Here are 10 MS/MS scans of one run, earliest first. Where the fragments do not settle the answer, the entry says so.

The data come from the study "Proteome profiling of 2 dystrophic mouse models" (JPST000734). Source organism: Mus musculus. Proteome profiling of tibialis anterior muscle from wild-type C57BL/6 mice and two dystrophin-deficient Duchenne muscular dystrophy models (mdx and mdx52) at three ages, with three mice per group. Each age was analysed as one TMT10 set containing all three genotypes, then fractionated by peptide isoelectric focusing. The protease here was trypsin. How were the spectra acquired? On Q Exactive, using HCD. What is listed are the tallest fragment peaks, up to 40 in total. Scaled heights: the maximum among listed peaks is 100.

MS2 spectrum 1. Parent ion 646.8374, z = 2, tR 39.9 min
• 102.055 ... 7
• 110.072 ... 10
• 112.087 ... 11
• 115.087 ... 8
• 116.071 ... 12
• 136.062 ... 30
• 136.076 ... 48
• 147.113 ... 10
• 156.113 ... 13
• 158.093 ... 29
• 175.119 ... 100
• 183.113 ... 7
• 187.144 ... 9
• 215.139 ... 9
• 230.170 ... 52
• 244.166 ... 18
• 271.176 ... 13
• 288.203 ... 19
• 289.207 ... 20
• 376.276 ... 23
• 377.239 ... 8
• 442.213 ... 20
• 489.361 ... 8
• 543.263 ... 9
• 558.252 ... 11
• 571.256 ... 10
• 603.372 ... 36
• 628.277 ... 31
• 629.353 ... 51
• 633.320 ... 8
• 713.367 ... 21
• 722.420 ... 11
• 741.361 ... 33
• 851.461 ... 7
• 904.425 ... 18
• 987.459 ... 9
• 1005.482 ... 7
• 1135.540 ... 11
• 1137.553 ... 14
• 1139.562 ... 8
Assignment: [TMT6plex]-D[Dehydrated]DEGLYTLR
Reliability: weak, 45%
Could also be: [TMT6plex]-DD[Dehydrated]EGLYTLR [weak, 45%]
The peaks do not settle the modification site.
Source protein: Myomesin 2 (Myom2, Q14BI5)
Annotation for the first candidate: 175.119 = y1 | 230.170 = tag ion | 136.076 = Imm-Y | 741.361 = b5 | 628.277 = b4 | 158.093 = y1-NH3 | 713.367 = a5 | 442.213 = b2 | 288.203 = y2 | 904.425 = b6 | 271.176 = y2-NH3 | 112.087 = Imm-R-NH3 | 722.420 = y6 | 571.256 = b3 | 543.263 = a3 | 987.459 = b7-H2O | 187.144 = internal TL-CO | 215.139 = internal TL | 102.055 = Imm-E | 851.461 = y7

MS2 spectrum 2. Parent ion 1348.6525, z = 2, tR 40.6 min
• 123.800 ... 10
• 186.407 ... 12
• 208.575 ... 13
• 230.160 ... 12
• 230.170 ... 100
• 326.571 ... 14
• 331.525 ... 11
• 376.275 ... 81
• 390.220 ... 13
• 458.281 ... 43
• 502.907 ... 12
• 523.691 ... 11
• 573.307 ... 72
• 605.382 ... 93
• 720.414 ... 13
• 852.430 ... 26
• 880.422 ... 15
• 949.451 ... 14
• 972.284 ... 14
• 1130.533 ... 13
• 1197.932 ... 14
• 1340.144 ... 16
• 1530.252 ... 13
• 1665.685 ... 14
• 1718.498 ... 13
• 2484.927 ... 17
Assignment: [TMT6plex]-K[Succinyl]DSGYYSLTAENSSGSDTQK[TMT6plex]
Reliability: weak, 40%
Could also be: something unlisted [weak, 60%]
Annotation: 230.170 = tag ion | 605.382 = y3 | 376.275 = y1 | 573.307 = b2 | 458.281 = b1 | 852.430 = a5 | 1340.144 = precursor-NH3²⁺ | 880.422 = b5 | 1130.533 = b7 | 720.414 = y4

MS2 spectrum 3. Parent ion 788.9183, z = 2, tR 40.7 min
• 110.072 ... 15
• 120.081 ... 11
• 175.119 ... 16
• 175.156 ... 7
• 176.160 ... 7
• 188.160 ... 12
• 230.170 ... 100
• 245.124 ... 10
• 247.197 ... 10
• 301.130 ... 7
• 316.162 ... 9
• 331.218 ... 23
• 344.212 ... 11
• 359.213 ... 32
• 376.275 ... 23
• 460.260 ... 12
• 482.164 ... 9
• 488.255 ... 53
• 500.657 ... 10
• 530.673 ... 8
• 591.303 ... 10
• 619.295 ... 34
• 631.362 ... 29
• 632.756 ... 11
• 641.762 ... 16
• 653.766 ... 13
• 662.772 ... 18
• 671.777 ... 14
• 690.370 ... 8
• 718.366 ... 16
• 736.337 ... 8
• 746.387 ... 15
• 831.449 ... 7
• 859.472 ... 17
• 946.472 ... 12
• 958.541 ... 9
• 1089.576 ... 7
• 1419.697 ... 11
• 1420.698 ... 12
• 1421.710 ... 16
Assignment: [TMT6plex]-EEMVLDD[Dehydrated]SAK[TMT6plex]
Reliability: moderate, 65%
Could also be: [TMT6plex]-EEMVLDDS[Dehydrated]AK[TMT6plex] [very weak, 25%]
The peaks do not settle the modification site.
Source protein: Sarcoplasmic/endoplasmic reticulum calcium ATPase 1 (Atp2a1, Q8R429)
Annotation for the first candidate: 230.170 = tag ion | 488.255 = b2 | 619.295 = b3 | 359.213 = b1 | 631.362 = y4 | 376.275 = y1 | 331.218 = a1 | 859.472 = y6 | 718.366 = b4 | 746.387 = y5 | 946.472 = b6 | 460.260 = a2 | 591.303 = a3 | 958.541 = y7 | 690.370 = a4 | 1089.576 = y8 | 831.449 = b5

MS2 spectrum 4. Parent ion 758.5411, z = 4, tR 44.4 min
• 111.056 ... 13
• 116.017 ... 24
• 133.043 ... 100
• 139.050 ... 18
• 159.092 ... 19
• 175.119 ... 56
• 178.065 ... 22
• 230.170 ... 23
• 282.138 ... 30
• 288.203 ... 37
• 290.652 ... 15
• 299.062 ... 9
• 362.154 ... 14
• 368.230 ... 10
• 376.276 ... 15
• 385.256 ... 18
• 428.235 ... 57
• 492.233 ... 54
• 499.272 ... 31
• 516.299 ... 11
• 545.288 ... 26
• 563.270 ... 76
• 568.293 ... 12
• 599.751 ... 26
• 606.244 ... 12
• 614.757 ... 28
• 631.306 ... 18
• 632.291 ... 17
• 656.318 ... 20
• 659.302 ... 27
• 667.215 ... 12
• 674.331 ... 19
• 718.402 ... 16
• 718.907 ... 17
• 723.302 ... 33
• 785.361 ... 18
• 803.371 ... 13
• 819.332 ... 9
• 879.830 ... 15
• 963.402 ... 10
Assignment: [TMT6plex]-M[Oxidation]DAC[Carbamidomethyl]C[Carbamidomethyl]C[Carbamidomethyl]SVGAAWGTEEC[Carbamidomethyl]EEC[Carbamidomethyl]PLR and a potassium ion in place of a proton (+37.956 Da), position not fixed by the fragments
Reliability: weak, 40%
Could also be: something unlisted [weak, 60%]
Annotation: 133.043 = Imm-C(cam) | 563.270 = b3 | 428.235 = b2-CH4SO | 175.119 = y1 | 492.233 = b2 | 288.203 = y2 | 723.302 = b4 | 499.272 = b3-CH4SO | 659.302 = b4-CH4SO | 545.288 = y4 | 230.170 = tag ion | 656.318 = y5-H2O | 159.092 = Imm-W | 674.331 = y5 | 385.256 = y3 | 785.361 = y6-H2O | 803.371 = y6 | 963.402 = y7 | 368.230 = y3-NH3 | 819.332 = b5-CH4SO

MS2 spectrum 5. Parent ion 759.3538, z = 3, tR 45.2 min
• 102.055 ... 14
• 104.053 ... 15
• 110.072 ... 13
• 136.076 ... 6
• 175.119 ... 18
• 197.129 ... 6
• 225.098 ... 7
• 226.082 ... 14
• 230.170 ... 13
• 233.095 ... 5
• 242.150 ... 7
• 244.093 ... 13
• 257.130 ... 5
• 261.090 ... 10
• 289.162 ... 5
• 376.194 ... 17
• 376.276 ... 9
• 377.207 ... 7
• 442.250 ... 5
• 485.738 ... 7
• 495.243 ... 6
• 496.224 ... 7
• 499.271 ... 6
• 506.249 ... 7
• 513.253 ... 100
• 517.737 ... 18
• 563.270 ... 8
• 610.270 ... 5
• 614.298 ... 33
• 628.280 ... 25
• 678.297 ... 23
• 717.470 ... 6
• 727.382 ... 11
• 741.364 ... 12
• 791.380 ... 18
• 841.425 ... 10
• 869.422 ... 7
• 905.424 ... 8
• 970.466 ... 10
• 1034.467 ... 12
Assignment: [TMT6plex]-M[Oxidation]EGDLNEMEIQLN[Deamidated]HSNR
Reliability: very strong, 99%
Could also be: none
Mods: a TMT 6/10/11-plex tag on the N-terminus, oxidation on M1 and deamidation on N13 | Formula: C89[13C]4H151N26[15N]O35S2 | Calculated monoisotopic mass: 2275.0412 Da | Bond coverage: 14 of 16 | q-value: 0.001
Annotation: 513.253 = y4 | 614.298 = b4-CH4SO | 628.280 = y5 | 678.297 = b4 | 791.380 = b5 | 175.119 = y1 | 376.194 = y3 | 104.053 = Imm-M | 226.082 = internal NE-H2O | 102.055 = Imm-E | 244.093 = internal NE | 110.072 = Imm-H | 230.170 = tag ion | 1034.467 = b7 | 741.364 = y6 | 727.382 = b5-CH4SO | 261.090 = internal EM | 841.425 = b6-CH4SO | 970.466 = b7-CH4SO | 905.424 = b6 | 563.270 = b3 | 496.224 = y4-NH3 | 242.150 = internal IQ | 225.098 = internal HS | 869.422 = y7 | 506.249 = b2 | 377.207 = b1 | 495.243 = y4-H2O | 499.271 = b3-CH4SO | 610.270 = y5-H2O | 233.095 = internal EM-CO | 257.130 = y4²⁺ | 289.162 = y2 | 442.250 = b2-CH4SO

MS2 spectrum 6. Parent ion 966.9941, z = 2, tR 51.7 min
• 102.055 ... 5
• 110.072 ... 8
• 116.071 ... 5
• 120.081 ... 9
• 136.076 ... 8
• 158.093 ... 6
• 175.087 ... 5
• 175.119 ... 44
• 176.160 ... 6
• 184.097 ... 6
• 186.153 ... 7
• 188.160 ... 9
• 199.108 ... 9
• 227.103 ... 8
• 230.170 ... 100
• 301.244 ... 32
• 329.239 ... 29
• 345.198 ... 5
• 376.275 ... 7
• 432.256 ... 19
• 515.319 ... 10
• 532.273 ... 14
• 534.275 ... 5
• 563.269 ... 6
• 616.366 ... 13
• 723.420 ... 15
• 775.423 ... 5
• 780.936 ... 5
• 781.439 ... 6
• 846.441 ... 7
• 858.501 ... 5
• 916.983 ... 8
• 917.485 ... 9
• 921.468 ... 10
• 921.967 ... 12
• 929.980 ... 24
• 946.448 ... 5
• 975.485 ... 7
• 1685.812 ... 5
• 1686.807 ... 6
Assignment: [TMT6plex]-VWTIEEGELDK[Succinyl]ER
Reliability: moderate, 80%
Could also be: something unlisted [very weak, 20%]
Annotation: 230.170 = tag ion | 175.119 = y1 | 301.244 = a1 | 329.239 = b1 | 532.273 = y3 | 616.366 = b3 | 515.319 = b2 | 158.093 = y1-NH3 | 102.055 = Imm-E | 946.448 = y7

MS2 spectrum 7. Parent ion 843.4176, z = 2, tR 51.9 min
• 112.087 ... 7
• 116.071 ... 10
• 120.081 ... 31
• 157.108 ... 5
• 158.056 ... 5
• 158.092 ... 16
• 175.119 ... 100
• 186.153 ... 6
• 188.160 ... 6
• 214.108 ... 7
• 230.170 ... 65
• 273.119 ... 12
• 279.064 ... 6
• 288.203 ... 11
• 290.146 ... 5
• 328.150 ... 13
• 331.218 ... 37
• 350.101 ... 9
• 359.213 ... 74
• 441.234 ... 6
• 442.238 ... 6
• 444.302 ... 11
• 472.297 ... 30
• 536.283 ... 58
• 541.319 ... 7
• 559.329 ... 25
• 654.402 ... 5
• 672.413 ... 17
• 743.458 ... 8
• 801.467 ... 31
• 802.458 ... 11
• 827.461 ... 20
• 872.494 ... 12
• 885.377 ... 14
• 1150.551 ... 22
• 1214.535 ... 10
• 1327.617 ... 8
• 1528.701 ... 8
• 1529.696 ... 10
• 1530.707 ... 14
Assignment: [TMT6plex]-EISLEAM[Dioxidation]DFVDR
Reliability: strong, 85%
Could also be: something unlisted [very weak, 15%]
Mods: a TMT 6/10/11-plex tag on the N-terminus and dioxidation on M7 | Formula: C69[13C]4H117N16[15N]O26S | Calculated monoisotopic mass: 1684.8181 Da | Bond coverage: 9 of 11 | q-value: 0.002 | Source protein: Titin (Ttn, A2ASS6)
Annotation: 175.119 = y1 | 359.213 = b1 | 230.170 = tag ion | 536.283 = y4 | 331.218 = a1 | 120.081 = Imm-F | 472.297 = b2 | 559.329 = b3 | 1150.551 = b8 | 672.413 = b4 | 158.092 = y1-NH3 | 885.377 = y7 | 273.119 = y2-NH3 | 872.494 = b6 | 444.302 = a2 | 1214.535 = y10 | 350.101 = internal AM[Dioxidation]D | 1327.617 = y11 | 112.087 = Imm-R-NH3 | 541.319 = b3-H2O | 279.064 = internal M[Dioxidation]D | 654.402 = b4-H2O | 290.146 = y2 | 157.108 = y1-H2O

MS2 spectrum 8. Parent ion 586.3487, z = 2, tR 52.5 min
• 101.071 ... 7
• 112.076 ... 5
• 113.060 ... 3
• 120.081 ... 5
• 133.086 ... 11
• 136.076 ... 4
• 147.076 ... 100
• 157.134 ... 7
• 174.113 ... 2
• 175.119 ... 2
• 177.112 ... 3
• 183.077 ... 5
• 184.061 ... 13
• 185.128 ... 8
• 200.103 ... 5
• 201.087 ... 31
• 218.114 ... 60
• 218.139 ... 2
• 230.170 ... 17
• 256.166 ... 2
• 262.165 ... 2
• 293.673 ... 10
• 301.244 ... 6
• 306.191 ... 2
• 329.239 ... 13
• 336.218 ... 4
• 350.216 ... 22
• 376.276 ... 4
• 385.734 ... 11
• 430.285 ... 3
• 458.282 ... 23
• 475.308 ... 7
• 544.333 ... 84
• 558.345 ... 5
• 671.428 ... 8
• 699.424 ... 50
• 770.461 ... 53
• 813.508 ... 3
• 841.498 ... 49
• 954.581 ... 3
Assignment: [TMT6plex]-VEQIAAIAQ
Reliability: very strong, 99%
Could also be: none
Mods: a TMT 6/10/11-plex tag on the N-terminus | Formula: C49[13C]4H91N12[15N]O16 | Calculated monoisotopic mass: 1170.6811 Da | Bond coverage: 7 of 8
Annotation: 147.076 = y1 | 218.114 = y2 | 770.461 = b5 | 699.424 = b4 | 841.498 = b6 | 201.087 = y2-NH3 | 458.282 = b2 | 230.170 = tag ion | 329.239 = b1 | 671.428 = a4 | 185.128 = internal IA | 157.134 = internal IA-CO | 101.071 = Imm-Q | 301.244 = a1 | 558.345 = a3 | 200.103 = y2-H2O | 813.508 = a6 | 430.285 = a2 | 954.581 = b7 | 256.166 = internal IAA

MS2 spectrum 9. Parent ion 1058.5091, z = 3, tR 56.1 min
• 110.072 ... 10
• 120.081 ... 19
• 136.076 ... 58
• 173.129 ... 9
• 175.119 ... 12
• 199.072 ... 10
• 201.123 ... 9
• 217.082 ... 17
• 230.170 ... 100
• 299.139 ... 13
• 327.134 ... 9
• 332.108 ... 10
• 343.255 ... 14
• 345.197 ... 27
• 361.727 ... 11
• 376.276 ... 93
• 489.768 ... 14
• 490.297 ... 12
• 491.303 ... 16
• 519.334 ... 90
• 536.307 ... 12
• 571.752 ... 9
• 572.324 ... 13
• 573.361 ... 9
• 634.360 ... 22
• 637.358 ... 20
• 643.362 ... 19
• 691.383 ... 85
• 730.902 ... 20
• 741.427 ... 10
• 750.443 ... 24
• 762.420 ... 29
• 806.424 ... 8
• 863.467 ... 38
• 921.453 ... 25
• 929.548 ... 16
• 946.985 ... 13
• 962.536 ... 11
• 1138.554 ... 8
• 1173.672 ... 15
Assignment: [TMT6plex]-IM[Oxidation]FINNC[Carbamidomethyl]SLTDDSEYYVTAGDE[Methyl]K[TMT6plex]
Reliability: strong, 90%
Could also be: none
Mods: a TMT 6/10/11-plex tag on the N-terminus, oxidation on M2, carbamidomethylation on C7, methylation on E22 and a TMT 6/10/11-plex tag on K23 | Formula: C132[13C]8H215N29[15N]2O48S2 | Calculated monoisotopic mass: 3172.4986 Da | Bond coverage: 11 of 22 | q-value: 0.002 | Source protein: Myosin-binding protein C, slow-type (Mybpc1, A0A571BEN1)
Annotation: 230.170 = tag ion | 376.276 = y1 | 519.334 = y2 | 691.383 = y4 | 136.076 = Imm-Y | 863.467 = y6 | 762.420 = y5 | 750.443 = b4 | 634.360 = y3 | 637.358 = b3 | 120.081 = Imm-F | 217.082 = internal TD | 343.255 = b1 | 299.139 = internal YY-CO | 962.536 = y7 | 332.108 = internal TDD | 199.072 = internal TD-H2O | 173.129 = internal SL-CO | 327.134 = internal YY | 573.361 = b3-CH4SO | 201.123 = internal SL | 1138.554 = b7

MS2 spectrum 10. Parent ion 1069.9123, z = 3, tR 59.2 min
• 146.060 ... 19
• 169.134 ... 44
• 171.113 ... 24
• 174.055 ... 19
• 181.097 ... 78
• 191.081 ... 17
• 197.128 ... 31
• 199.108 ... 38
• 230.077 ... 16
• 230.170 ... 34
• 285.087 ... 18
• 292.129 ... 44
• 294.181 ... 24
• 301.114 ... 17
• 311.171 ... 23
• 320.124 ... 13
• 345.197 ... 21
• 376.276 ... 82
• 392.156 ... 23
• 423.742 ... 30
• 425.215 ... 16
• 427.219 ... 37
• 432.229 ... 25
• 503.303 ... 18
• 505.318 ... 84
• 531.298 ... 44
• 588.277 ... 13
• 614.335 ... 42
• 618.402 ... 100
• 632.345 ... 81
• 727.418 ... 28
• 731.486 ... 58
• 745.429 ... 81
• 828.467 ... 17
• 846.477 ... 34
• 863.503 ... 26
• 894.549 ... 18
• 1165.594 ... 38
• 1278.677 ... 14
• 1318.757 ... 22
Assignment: [TMT6plex]-DSVTITW[Trp->Kynurenin]EIPTIDGGAPVNNYIIEK[TMT6plex]
Reliability: strong, 90%
Could also be: none
Mods: a TMT 6/10/11-plex tag on the N-terminus, oxidation to kynurenine on W7 and a TMT 6/10/11-plex tag on K25 | Formula: C139[13C]8H233N31[15N]2O46 | Calculated monoisotopic mass: 3206.7117 Da | Bond coverage: 14 of 24 | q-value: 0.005 | Source protein: Titin (Ttn, A2ASS6)
Annotation: 618.402 = y3 | 505.318 = y2 | 376.276 = y1 | 745.429 = b5 | 632.345 = b4 | 181.097 = internal PT-H2O | 731.486 = y4 | 292.129 = internal TW[Trp->Kynurenin] | 531.298 = b3 | 169.134 = internal PV-CO | 614.335 = b4-H2O | 1165.594 = b8 | 199.108 = internal PT | 427.219 = internal PTID | 230.170 = tag ion | 846.477 = b6 | 197.128 = internal PV | 727.418 = b5-H2O | 432.229 = b2 | 171.113 = internal PT-CO | 311.171 = internal PVN | 392.156 = internal NNY | 1318.757 = y9 | 345.197 = b1 | 894.549 = y5 | 503.303 = a3 | 301.114 = internal DGGA | 828.467 = b6-H2O | 230.077 = internal DGG | 425.215 = internal PVNN | 1278.677 = b9 | 588.277 = internal PVNNY | 320.124 = internal W[Trp->Kynurenin]E